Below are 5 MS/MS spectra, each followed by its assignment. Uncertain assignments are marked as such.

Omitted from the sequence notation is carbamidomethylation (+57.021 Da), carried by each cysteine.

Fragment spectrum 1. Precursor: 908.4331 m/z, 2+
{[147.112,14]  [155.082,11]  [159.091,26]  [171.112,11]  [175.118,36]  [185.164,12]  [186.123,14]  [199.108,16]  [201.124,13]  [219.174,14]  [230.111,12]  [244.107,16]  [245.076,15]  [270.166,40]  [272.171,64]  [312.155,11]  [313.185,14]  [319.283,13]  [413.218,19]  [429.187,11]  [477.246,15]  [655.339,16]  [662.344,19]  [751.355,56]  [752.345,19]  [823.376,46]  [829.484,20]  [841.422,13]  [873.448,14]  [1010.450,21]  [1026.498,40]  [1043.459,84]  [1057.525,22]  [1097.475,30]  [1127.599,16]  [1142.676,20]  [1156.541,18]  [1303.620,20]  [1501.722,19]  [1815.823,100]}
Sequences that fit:
1. GWAPTFLGYSMQGLCK: 0.98
Modifications: only the fixed ones
Chemical formula: C83H122N20O22S2
Precursor mass error: +1.8 ppm
Explained intensity: 32%
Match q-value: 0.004
Source protein: Solute carrier family 25 member 3 (SLC25A3, Q00325)
Ion assignments:
* 147.112 = y(1)
* 159.091 = imm(W)
* 244.107 = b(2)
* 477.246 = y(4)
* 751.355 = y(13)(2+)
* 823.376 = y(7)
* 1043.459 = y(9)
* 1156.541 = y(10)
* 1303.620 = y(11)
* 1501.722 = y(13)

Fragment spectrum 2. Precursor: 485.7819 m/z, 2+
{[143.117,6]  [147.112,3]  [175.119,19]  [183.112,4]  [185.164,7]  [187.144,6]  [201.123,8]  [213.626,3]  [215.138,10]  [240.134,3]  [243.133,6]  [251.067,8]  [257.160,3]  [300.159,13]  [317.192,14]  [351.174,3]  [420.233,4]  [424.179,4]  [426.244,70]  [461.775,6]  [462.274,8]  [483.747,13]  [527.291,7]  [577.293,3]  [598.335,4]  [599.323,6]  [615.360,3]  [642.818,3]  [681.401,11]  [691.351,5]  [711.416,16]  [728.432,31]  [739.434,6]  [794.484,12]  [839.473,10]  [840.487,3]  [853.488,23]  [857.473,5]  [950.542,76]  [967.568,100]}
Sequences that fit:
1. LEGELKGPK: 0.50
2. other: 0.50
Ion assignments:
* 147.112 = y(1)
* 215.138 = a(2)
* 243.133 = b(2)
* 300.159 = b(3)
* 420.233 = y(8)-H2O(2+)
* 711.416 = y(7)-NH3
* 728.432 = y(7)
* 839.473 = y(8)-H2O
* 857.473 = y(8)

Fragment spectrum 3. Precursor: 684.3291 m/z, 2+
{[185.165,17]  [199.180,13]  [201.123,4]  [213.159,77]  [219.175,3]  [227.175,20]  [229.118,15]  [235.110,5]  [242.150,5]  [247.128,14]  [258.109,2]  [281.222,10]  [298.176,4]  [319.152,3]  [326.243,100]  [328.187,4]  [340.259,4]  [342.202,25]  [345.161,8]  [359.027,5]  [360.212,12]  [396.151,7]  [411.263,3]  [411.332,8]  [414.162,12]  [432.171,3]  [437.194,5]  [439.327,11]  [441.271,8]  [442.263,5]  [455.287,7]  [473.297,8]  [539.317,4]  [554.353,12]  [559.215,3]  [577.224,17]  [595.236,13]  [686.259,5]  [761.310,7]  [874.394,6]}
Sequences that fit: unknown

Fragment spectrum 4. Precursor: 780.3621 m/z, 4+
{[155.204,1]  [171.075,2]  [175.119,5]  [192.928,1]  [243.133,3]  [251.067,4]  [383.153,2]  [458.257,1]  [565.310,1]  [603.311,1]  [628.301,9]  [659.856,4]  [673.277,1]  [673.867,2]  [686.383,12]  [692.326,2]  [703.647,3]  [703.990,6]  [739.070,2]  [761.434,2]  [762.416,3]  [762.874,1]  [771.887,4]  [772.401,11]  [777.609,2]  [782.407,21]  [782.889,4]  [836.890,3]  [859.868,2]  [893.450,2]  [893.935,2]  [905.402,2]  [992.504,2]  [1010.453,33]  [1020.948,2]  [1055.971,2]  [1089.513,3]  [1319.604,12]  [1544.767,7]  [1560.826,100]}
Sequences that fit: not identified

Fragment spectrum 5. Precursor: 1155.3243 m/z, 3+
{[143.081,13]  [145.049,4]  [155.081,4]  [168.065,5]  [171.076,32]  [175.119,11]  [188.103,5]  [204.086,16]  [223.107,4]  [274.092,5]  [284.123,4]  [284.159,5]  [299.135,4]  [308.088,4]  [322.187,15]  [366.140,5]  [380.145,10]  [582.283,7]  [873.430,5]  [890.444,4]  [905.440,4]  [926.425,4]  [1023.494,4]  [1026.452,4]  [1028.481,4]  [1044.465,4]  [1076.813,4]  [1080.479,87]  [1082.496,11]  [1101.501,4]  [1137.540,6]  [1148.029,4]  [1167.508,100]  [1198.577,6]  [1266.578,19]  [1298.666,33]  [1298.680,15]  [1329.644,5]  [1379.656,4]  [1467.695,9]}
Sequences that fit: unknown

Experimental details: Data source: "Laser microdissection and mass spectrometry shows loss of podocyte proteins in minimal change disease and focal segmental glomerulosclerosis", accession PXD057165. The sample was obtained from Homo sapiens. The digest was prepared with trypsin. Measured on Q Exactive.